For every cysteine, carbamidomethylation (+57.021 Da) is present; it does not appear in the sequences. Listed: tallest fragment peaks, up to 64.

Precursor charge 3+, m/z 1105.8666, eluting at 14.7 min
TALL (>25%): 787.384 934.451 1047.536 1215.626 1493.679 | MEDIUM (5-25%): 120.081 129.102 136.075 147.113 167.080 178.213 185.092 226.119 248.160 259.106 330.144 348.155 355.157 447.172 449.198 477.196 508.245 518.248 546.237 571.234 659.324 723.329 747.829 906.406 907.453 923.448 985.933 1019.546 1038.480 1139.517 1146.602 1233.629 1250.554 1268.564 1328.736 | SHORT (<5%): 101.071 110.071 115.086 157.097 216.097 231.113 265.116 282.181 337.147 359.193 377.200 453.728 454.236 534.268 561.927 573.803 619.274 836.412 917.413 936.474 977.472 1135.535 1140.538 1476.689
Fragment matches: y(1) +K = 147.113, y(2) +T = 248.160, y(3) +E = 377.200, y(4) +M = 508.245, y(6) +SQ = 723.329, y(7) +L = 836.412, y(8) +S = 923.448, y(9) +D = 1038.480, y(10) +T = 1139.517, y(11) +E = 1268.564, y(13) +PQ = 1493.679, b(4) = 447.172, b(5) +V = 546.237, b(6) +L = 659.324, b(7) +Q = 787.384, b(8) +F = 934.451, b(9) +L = 1047.536, b(10) +V = 1146.602, b(10)^2+ = 573.803, b(11) +S = 1233.629, y(1)-18 = 129.102, y(3)-18 = 359.193, y(5)-17 = 619.274, y(8)-17 = 906.406, y(11)-18 = 1250.554, b(8)-17 = 917.413, b(11)-18 = 1215.626, a(5) = 518.248, a(9) = 1019.546, int PS-28 = 157.097, int PS-18 = 167.080, int PS = 185.092, int SQ = 216.097, int PQ = 226.119, int PSY-18 = 330.144, int PSY = 348.155, int EPQ = 355.157, int PSYE = 477.196, int PQETD = 571.234, immonium Q = 101.071, immonium H = 110.071, immonium F = 120.081, immonium Y = 136.075
Peptide call: GHDHVLQFLVSIPSYEPQETDSLSQMETK (confident)
Mods: none | Molecular formula: C145H223N37O50S | Monoisotopic mass: 3314.5765 Da | Bonds covered: 19 of 28 | Observed mass: 3314.578 Da

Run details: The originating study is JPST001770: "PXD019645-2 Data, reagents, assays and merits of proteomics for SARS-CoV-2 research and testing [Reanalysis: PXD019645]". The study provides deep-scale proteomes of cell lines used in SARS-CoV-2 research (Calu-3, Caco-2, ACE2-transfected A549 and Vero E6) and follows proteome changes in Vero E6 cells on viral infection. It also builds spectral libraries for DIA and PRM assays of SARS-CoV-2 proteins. For digestion, trypsin was used. The instrument used was Orbitrap Fusion Lumos.